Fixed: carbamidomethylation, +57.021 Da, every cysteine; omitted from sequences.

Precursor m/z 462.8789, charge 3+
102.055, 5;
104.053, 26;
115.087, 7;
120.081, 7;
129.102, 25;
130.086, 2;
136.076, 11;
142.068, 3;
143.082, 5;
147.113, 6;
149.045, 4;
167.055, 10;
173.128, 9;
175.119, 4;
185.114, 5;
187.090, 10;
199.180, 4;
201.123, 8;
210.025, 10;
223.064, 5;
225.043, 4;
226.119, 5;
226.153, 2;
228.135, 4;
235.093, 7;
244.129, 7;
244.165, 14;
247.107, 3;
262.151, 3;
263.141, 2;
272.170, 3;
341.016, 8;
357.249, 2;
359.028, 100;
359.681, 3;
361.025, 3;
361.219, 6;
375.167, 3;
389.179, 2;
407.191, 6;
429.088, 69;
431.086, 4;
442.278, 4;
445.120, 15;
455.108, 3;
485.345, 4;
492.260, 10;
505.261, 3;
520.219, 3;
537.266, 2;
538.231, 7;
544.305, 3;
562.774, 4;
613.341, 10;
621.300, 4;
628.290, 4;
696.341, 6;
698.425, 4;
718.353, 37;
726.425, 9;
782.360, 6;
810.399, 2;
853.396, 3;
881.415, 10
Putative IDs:
- MMDKYPEMVSR - almost certain, 99%
Modified residues: none | Formula: C58H95N15O18S3 | Mass error: +0.5 ppm | Share of listed intensity explained: 26% | Bond coverage: 10 of 10 | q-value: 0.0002 | Species: Homo sapiens
Fragment matches: y6 (718.353), M immonium (104.053), Y immonium (136.076), y7 (881.415), y4 (492.260), a2 (235.093), int. MDKY (538.231), y3 (361.219), int. DKY (407.191), E immonium (102.055), y1 (175.119), y5 (621.300), y10^2 (628.290), y9^2 (562.774), y6^2 (359.681), y2 (262.151), int. MDK (375.167), y8^2 (505.261)

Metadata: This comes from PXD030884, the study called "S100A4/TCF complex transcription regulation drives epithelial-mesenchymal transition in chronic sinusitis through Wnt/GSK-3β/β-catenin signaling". The material is from Homo sapiens. Tissue proteins digested in solution with trypsin after DTT reduction and iodoacetamide alkylation, C18 cleanup; EASY-nLC 1000 C18 nanoLC, 90 min gradient, Q Exactive Plus Orbitrap, data-dependent top-10 HCD, label-free MaxQuant quantification. Recorded for this sample: material: nasal mucosa tissue; clinical group: chronic rhinosinusitis. Digest: trypsin. The spectra were recorded with HCD fragmentation.